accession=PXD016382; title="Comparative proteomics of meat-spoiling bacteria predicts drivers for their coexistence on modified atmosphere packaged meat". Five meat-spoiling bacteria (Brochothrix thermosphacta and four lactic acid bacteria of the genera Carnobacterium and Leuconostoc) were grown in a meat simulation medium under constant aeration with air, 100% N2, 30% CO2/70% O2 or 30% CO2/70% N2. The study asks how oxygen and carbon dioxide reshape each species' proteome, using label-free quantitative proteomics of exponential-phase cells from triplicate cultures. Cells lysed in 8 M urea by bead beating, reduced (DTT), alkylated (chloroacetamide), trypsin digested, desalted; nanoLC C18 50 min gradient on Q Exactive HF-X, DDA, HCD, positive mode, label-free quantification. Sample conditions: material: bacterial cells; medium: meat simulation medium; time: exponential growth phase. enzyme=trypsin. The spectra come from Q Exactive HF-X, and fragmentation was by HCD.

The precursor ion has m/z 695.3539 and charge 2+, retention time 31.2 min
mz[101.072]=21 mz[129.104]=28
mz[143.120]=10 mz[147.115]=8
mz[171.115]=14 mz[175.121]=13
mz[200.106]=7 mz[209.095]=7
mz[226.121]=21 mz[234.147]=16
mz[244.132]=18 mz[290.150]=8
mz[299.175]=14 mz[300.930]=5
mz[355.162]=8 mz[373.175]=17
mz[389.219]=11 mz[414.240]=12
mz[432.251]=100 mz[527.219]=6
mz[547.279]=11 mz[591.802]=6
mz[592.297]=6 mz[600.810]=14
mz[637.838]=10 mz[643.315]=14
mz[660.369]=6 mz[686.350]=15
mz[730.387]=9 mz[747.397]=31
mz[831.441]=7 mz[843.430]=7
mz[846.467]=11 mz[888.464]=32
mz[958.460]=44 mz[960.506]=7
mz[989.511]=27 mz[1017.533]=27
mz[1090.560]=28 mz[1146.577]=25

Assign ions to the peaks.
129.104 is y1-H2O, 147.115 is y1, 226.121 is b2-H2O, 234.147 is y2, 244.132 is b2, 355.162 is b3-H2O, 373.175 is b3, 414.240 is y4-H2O, 432.251 is y4, 527.219 is b5-NH3, 547.279 is y5, 637.838 is y12++, 643.315 is b6, 660.369 is y6, 686.350 is parent-H2O++, 747.397 is y7, 843.430 is b8, 846.467 is y8, 958.460 is b9, 960.506 is y9, 1017.533 is y10, 1146.577 is y11

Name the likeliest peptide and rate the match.
DKEGNVSLDPTSK (confident, 99%)
Probably co-isolated: VAQTTGTNNIVDR (2+, m/z 694.87): 171.115 is b2, 175.121 is y1, 290.150 is y2, 299.175 is b3, 389.219 is y3, 831.441 is y7, 888.464 is y8, 989.511 is y9, 1090.560 is y10